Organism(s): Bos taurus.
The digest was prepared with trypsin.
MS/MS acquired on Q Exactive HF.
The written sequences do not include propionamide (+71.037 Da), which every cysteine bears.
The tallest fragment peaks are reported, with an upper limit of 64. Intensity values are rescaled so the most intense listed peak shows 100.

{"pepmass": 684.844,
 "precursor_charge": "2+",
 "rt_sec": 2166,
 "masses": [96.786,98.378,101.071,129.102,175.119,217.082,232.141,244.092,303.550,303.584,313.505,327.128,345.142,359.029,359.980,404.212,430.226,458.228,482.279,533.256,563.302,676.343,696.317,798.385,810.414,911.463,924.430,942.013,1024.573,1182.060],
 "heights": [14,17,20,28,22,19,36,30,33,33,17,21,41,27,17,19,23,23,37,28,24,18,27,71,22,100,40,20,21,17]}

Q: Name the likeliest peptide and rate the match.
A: AGDTILNSDHIGR
Assignment confidence: 99%
Alternative assignments: none close

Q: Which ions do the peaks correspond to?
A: a(2) = 101.07, y(1) = 175.12, internal-DT = 217.08, y(2) = 232.14, b(3) = 244.09, b(4)-H2O = 327.13, b(4) = 345.14, a(5) = 430.23, b(5) = 458.23, y(4) = 482.28, y(10)++ = 563.30, prec-NH3++ = 676.34, y(7) = 798.39, y(8) = 911.46, y(9) = 1024.57